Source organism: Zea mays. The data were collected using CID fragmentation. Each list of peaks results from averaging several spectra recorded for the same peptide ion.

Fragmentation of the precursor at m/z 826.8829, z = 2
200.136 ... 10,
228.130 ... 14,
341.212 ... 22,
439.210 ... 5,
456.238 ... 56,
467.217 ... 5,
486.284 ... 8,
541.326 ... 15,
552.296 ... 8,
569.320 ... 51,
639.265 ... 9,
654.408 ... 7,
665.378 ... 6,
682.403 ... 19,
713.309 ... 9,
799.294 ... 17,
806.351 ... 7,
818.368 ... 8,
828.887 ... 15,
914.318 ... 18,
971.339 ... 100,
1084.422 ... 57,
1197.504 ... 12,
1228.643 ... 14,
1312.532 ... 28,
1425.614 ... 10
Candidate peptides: {"NLIDIIGDC(+57.02)GDEYR": 0.99}
Modified residues: carbamidomethylation on C9; Chemical formula: C69H109N19O26S; Calculated monoisotopic mass: 1651.7512 Da; Cleavages seen: 9 of 13
Ion assignments:
ion	m/z
a2	200.136
b2	228.130
b3	341.212
b4-NH3	439.210
b4	456.238
y3	467.217
a5	541.326
b5-NH3	552.296
b5	569.320
y5	639.265
a6	654.408
b6-NH3	665.378
b6	682.403
y12²⁺	713.309
y6	799.294
y7	914.318
y8	971.339
y9	1084.422
y10	1197.504
y11	1312.532
y12	1425.614